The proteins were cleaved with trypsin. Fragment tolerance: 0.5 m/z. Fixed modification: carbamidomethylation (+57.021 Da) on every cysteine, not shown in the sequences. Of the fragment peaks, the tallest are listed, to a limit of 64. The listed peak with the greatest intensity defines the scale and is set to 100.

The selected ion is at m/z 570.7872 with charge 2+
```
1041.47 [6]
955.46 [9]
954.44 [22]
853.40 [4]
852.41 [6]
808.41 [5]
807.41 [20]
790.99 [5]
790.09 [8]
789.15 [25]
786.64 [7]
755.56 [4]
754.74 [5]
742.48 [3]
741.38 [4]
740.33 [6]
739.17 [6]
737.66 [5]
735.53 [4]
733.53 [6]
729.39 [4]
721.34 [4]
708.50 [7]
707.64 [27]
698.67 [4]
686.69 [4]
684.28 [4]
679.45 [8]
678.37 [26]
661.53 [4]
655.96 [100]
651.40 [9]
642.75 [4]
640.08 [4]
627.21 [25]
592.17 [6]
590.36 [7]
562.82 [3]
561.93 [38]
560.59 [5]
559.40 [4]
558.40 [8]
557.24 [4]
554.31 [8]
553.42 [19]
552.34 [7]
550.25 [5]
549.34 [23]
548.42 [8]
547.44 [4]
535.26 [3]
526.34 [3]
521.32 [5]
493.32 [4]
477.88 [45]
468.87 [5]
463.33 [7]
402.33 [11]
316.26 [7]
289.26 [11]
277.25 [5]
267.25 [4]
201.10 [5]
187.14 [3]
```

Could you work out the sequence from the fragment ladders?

The precursor at m/z 570.7872 with charge 2+ has a neutral mass of 1139.560 Da.

Starting from water plus a proton (19.018), the y series reads from the C-terminus:
y2 289.26: +270.24 = a gap (could be N + R, in either order)
y3 402.33: +113.07 = L/I
y4 549.34: +147.01 = F
y5 678.37: +129.03 = E
y6 807.41: +129.04 = E
y7 954.44: +147.03 = F
y8 1041.47: +87.03 = S
Remaining mass between the last y ion and MH+: 99.10 = V

b ladder, read from the N-terminal end, beginning with a proton (1.007):
b ion 187.14: +186.13 = a gap (could be W, or A + D, or E + G, or S + V, in either order)
b ion 463.33: +276.19 = a gap (could be E + F, or E + M(+15.99), or L/I + Y, in either order)
b ion 592.17: +128.84 = E
b ion 852.41: +260.24 = a gap (could be E + M, or F + L/I, or L/I + M(+15.99), or P + Y, in either order)
From the end of the b ladder to the whole peptide (MH+, less water): 270.15 = a gap (could be N + R, in either order)

These steps get as far as VSFEEFL(270.24 Da), leaving the gaps open. I and L are not distinguished.

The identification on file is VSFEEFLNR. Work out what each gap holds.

The gap of 270.24 is NR, calculated 270.144.
The whole peptide comes to 1139.561 Da, against 1139.560 measured.

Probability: 99%
Explained peaks: y2 (289.26) | y3 (402.33) | y4 (549.34) | y5 (678.37) | y6 (807.41) | y7 (954.44) | y7²⁺ (477.88) | y8 (1041.47) | b2 (187.14) | b4 (463.33) | b5 (592.17) | b7 (852.41) | b3-H2O (316.26) | b6-H2O (721.34) | precursor-H2O²⁺ (561.93) | y4 M+1 (550.25) | y5 M+1 (679.45) | y6 M+1 (808.41) | y7 M+1 (955.46)